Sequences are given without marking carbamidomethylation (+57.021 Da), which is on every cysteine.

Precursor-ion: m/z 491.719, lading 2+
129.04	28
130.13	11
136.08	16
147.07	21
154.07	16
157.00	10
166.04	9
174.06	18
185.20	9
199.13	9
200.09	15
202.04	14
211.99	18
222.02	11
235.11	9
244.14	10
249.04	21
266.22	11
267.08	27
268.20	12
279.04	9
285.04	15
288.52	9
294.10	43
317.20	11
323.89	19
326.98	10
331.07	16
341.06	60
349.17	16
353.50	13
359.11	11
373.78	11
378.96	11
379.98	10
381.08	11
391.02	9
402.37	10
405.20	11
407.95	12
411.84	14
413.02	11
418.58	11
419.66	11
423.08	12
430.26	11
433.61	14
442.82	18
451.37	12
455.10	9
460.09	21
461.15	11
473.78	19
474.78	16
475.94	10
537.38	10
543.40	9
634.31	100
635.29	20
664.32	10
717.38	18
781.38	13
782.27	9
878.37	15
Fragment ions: 634.31 y5 | 294.10 y2 | 129.04 y1-18 | 147.07 y1 | 635.29 y5 M+1 | 174.06 a2 | 331.07 b3-18 | 349.17 b3 | 202.04 b2 | 781.38 y6 | 423.08 y3 | 405.20 y3-18 | 537.38 y4 | 782.27 y6 M+1
Ranked matches:
1. NSM[Oxidation]PNEFK [secure, 99%]
Theoretical neutral mass: 981.4226 Da
Backbone bonds with an ion: 6 of 7
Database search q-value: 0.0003
Neutral mass: 981.423 Da
Order not shown by the fragments: N1-S2

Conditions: The sample analysed here came from Solanum lycopersicum. Plastoglobules isolated by sucrose gradient flotation, acetone precipitated, miST digestion with LysC/trypsin, SCX cleanup, nanoLC-MS/MS on Orbitrap Exploris 480. Recorded for this sample: strain: Micro-Tom; material: fruit plastoglobules. Peptides were generated by digestion with trypsin. The instrument was Orbitrap Exploris 480. Fragment m/z values are accurate only to about 0.5.